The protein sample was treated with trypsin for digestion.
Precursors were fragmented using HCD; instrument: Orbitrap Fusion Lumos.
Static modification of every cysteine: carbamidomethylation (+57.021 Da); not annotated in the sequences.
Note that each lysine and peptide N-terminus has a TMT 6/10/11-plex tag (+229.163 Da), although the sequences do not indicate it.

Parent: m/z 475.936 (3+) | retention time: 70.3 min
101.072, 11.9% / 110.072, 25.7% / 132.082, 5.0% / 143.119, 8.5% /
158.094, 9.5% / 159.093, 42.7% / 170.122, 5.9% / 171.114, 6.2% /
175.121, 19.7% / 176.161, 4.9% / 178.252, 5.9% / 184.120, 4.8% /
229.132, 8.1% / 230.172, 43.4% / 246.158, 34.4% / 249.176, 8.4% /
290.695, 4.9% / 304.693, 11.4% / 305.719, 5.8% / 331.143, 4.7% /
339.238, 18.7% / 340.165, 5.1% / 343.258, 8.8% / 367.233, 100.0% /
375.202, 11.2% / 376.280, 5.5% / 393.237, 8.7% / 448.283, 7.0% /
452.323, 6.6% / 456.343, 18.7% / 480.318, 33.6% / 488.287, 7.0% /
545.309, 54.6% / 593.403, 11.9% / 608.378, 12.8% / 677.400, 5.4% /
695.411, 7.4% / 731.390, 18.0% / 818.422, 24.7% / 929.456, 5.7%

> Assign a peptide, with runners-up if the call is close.
  HIQSWGLEAR - 0.99

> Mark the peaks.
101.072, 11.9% Q immonium / 110.072, 25.7% H immonium / 132.082, 5.0% ? / 143.119, 8.5% internal-GL-CO /
158.094, 9.5% y1-NH3 / 159.093, 42.7% W immonium / 170.122, 5.9% ? / 171.114, 6.2% internal-GL /
175.121, 19.7% y1 / 176.161, 4.9% ? / 178.252, 5.9% ? / 184.120, 4.8% b1^2 /
229.132, 8.1% y2-NH3 / 230.172, 43.4% whole tag / 246.158, 34.4% y2 / 249.176, 8.4% ? /
290.695, 4.9% ? / 304.693, 11.4% b3^2 / 305.719, 5.8% ? / 331.143, 4.7% internal-SWG /
339.238, 18.7% a1 / 340.165, 5.1% ? / 343.258, 8.8% ? / 367.233, 100.0% b1 /
375.202, 11.2% y3 / 376.280, 5.5% ? / 393.237, 8.7% ? / 448.283, 7.0% ? /
452.323, 6.6% a2 / 456.343, 18.7% ? / 480.318, 33.6% b2 / 488.287, 7.0% y4 /
545.309, 54.6% y5 / 593.403, 11.9% ? / 608.378, 12.8% b3 / 677.400, 5.4% b4-H2O /
695.411, 7.4% b4 / 731.390, 18.0% y6 / 818.422, 24.7% y7 / 929.456, 5.7% y8-NH3

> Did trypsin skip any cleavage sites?
None were missed.

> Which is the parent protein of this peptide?
Stage 0 sporulation protein A homolog (Dhaf_0521, B8FUU2), residues 43 to 52.

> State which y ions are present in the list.
y1, y2, y3, y4, y5, y6 and y7.